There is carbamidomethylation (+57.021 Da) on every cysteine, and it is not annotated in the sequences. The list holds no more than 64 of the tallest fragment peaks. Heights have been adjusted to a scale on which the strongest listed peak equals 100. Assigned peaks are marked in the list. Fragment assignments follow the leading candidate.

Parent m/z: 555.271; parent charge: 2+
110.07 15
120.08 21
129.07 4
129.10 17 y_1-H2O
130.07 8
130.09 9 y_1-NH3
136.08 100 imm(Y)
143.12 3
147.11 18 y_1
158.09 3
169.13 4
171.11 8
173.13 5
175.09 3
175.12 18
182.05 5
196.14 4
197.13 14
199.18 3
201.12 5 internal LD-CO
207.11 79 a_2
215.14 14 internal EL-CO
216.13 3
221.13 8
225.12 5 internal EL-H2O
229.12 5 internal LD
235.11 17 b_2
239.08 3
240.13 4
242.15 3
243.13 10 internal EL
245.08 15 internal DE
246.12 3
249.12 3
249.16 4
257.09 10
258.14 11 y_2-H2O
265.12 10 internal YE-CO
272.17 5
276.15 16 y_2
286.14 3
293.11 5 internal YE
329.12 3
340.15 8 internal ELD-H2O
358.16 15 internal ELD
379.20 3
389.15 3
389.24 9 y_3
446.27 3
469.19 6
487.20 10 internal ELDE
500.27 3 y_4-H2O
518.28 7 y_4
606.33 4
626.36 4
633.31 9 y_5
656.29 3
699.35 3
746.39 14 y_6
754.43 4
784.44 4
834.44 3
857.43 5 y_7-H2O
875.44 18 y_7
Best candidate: AYELDEIEK
How sure: 99%
Modified residues: none
Molecular formula: C49H76N10O19

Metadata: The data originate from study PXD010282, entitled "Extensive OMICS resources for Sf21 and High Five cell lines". Species in the dataset: Spodoptera frugiperda and Trichoplusia ni. Proteins were cut into peptides with trypsin. Charge deconvolution was applied to those fragments whose charge was readable.